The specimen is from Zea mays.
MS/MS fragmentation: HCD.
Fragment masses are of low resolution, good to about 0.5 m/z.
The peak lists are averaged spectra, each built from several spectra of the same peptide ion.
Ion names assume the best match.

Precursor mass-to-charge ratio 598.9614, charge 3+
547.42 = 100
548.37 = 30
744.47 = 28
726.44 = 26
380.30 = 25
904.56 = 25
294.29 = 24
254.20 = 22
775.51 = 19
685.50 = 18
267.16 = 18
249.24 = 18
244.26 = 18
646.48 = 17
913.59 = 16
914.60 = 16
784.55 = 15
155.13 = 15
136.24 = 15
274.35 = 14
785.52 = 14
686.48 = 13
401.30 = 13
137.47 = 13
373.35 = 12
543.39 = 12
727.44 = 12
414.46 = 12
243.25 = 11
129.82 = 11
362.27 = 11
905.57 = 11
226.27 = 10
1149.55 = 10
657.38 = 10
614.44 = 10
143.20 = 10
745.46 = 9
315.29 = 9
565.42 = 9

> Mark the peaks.
y5 547.42 | y5 isotope 548.37 | b6 744.47 | b6-H2O 726.44 | b3 380.30 | y8 904.56 | y2 294.29 | y7 775.51 | b2 267.16 | b2-H2O 249.24 | y6 646.48 | immonium Y 136.24 | y5^2+ 274.35 | b4 543.39 | b6-H2O isotope 727.44 | b3-H2O 362.27 | y8 isotope 905.57 | b9 1149.55 | b5 657.38 | b6 isotope 745.46

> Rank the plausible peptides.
{"EHLYNSFEEVPGVFK": "high"}

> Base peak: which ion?
m/z 547.42 is labelled y5, which refers to the last 5 residues (PGVFK), charge 1+.

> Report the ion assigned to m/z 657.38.
The ion b5 accounts for m/z 657.38: the first 5 residues (EHLYN), charge 1+.